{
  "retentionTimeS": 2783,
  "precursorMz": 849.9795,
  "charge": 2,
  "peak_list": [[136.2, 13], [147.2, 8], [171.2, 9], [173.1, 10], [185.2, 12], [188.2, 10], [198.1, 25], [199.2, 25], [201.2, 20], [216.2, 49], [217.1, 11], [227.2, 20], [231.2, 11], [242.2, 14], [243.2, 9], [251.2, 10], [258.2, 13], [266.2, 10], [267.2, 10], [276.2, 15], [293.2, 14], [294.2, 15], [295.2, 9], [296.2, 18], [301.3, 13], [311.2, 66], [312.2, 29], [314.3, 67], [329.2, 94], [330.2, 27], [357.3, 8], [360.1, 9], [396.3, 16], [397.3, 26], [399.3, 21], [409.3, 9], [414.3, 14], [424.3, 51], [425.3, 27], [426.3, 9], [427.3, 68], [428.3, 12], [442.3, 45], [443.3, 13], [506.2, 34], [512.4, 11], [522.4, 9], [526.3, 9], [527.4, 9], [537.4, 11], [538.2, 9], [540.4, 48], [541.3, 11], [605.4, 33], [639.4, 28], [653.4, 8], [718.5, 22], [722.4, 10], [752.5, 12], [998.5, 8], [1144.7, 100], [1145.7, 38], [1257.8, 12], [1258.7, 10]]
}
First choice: QSLLIPSEIIVTEEK (firm)
Formula: C76H131N17O26
Calculated monoisotopic mass: 1697.9451 Da
Bonds covered: 9 of 14
From protein: Myb-like protein X (LOC551646, A0A7M7MW77)
Position in protein: 173-187
Protein's organism: Apis mellifera
Neutral mass: 1697.944 Da
Labelled peaks:
147.2	y1
276.2	y2
506.2	y4
605.4	y5
718.5	y6
1144.7	y10
1257.8	y11
216.2	b2
329.2	b3
442.3	b4
258.2	y2-H2O
198.1	b2-H2O
311.2	b3-H2O
424.3	b4-H2O
537.4	b5-H2O
722.4	b7-NH3
188.2	a2
301.3	a3
414.3	a4
443.3	b4 iso1
1145.7	y10 iso1
1258.7	y11 iso1

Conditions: Material from Apis mellifera was analysed. Enzymatic digestion was performed using trypsin. Instrument used: Orbitrap Exploris 240. Fragmentation used: HCD. Expect fragment mass errors of up to 0.5 m/z.